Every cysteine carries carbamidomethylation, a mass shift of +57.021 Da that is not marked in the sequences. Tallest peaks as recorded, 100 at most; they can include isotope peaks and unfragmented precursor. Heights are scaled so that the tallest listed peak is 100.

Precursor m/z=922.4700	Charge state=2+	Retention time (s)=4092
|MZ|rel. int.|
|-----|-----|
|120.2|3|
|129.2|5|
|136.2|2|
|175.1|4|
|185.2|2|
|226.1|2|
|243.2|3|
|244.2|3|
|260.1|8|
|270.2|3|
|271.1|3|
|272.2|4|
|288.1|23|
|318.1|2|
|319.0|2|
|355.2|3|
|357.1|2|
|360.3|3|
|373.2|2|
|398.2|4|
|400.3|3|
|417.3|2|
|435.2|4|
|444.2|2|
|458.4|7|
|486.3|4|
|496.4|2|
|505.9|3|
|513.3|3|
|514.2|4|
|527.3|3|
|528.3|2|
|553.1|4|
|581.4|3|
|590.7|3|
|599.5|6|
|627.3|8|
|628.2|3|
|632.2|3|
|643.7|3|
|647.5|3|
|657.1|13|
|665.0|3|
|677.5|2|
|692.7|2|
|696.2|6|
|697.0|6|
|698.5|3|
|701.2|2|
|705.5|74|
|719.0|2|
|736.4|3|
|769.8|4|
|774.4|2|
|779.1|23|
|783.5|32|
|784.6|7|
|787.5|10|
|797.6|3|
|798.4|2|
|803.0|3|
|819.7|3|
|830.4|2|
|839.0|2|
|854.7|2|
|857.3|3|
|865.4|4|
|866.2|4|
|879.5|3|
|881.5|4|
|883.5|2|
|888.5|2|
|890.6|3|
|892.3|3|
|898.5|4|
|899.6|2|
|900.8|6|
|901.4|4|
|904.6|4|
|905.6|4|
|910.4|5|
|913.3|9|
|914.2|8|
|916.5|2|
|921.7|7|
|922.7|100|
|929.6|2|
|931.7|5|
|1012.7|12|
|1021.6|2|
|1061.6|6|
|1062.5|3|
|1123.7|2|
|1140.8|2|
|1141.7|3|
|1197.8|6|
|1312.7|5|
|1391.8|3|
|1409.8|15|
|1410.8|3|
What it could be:
1. TWFPN[Deamidated]GKNDPEVGLIR (almost certain)
Formula: C84H126N22O25 | Calculated mass: 1842.9264 Da | Bond coverage: 8 of 15 | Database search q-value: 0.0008
Matched peaks:
  175.1 y1
  458.4 y4
  783.5 y7
  1012.7 y9
  1140.8 y10
  1197.8 y11
  1312.7 y12
  657.1 y12^2+
  1409.8 y13
  705.5 y13^2+
  435.2 b3
  647.5 b5
  1061.6 b9
  1123.7 y10-17
  1391.8 y13-18
  270.2 b2-18
  417.3 b3-18
  929.6 b8-17
  1141.7 b10-17
  260.1 a2
  288.1 b2 or y2
  779.1 y14^2+ or b14^2+
  913.3 p-18^2+
  120.2 imm F
  784.6 y7 M+1
  1062.5 b9 M+1
  1410.8 y13 M+1

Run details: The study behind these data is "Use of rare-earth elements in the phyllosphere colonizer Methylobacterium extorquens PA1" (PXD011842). Taxon: Methylorubrum extorquens PA1. Sample conditions: strain: PA1; material: bacterial cells. Proteins were proteolysed with trypsin. Spectra were recorded on Orbitrap Fusion using HCD fragmentation. Expect fragment mass errors of up to 0.5 m/z.